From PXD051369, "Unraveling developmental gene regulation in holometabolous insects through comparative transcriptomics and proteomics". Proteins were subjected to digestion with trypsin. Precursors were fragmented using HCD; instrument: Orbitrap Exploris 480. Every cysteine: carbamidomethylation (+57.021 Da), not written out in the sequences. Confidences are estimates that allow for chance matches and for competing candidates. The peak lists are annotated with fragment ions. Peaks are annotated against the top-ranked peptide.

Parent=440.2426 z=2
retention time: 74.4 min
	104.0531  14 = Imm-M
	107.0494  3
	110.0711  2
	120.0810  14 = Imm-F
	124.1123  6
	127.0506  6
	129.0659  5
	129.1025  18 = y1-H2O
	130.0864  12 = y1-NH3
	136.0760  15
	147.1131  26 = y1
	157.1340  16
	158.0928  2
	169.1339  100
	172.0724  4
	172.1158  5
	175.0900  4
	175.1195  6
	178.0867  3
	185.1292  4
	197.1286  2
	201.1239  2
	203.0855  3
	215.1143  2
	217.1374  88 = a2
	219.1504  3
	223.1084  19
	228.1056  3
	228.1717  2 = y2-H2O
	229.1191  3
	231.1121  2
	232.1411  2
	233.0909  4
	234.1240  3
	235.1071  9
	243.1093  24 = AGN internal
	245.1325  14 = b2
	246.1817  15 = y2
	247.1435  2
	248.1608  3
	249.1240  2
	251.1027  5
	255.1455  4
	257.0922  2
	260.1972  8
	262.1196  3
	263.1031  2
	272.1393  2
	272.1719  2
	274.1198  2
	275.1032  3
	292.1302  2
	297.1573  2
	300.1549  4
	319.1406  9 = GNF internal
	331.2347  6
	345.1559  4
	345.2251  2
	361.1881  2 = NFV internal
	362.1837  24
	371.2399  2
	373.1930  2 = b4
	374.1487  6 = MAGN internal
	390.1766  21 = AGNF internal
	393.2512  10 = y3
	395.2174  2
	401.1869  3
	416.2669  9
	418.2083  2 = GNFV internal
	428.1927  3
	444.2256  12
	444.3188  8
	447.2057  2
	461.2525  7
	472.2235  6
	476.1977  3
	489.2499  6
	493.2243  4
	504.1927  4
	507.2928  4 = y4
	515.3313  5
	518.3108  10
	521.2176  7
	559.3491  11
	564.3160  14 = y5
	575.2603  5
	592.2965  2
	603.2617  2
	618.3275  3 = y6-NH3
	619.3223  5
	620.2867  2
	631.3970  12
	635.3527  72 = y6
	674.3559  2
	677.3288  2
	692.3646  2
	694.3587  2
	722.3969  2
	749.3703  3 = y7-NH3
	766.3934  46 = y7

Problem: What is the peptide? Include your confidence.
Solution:
- IMAGNFVK [almost certain, 99%]

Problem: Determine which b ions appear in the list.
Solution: b2 and b4.

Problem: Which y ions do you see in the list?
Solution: y1, y2, y3, y4, y5, y6 and y7.